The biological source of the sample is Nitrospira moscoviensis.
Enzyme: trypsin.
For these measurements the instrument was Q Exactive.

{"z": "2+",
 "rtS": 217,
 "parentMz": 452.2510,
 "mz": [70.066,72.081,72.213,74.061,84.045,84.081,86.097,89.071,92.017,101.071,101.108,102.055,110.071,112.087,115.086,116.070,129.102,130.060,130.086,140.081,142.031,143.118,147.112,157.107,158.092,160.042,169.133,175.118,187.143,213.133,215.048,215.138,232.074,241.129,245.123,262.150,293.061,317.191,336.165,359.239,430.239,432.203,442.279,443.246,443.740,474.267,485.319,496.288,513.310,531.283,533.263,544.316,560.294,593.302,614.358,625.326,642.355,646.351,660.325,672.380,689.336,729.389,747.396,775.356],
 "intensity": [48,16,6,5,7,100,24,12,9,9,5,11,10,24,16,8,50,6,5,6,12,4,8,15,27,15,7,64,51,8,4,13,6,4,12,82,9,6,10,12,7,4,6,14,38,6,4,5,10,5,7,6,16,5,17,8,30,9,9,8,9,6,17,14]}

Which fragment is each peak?
175.12 y1
262.15 y2
533.26 y5
646.35 y6
747.40 y7
442.28 b4
513.31 b5
642.36 b6
729.39 b7
157.11 y1-H2O
158.09 y1-NH3
245.12 y2-NH3
241.13 b2-NH3
496.29 b5-NH3
625.33 b6-NH3
485.32 a5
614.36 a6
443.25 parent-H2O²⁺
443.74 parent-NH3²⁺
74.06 immonium T
84.05 immonium E-H2O
86.10 immonium L/I
102.06 immonium E
112.09 immonium R-NH3

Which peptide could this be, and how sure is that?
RTLAAESR [high, 99%]

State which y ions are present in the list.
y1, y2, y5, y6 and y7.

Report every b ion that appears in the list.
b4, b5, b6 and b7.

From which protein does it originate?
Uncharacterized protein (NITMOv2_4843, A0A0K2GJU4), residues 48 to 55.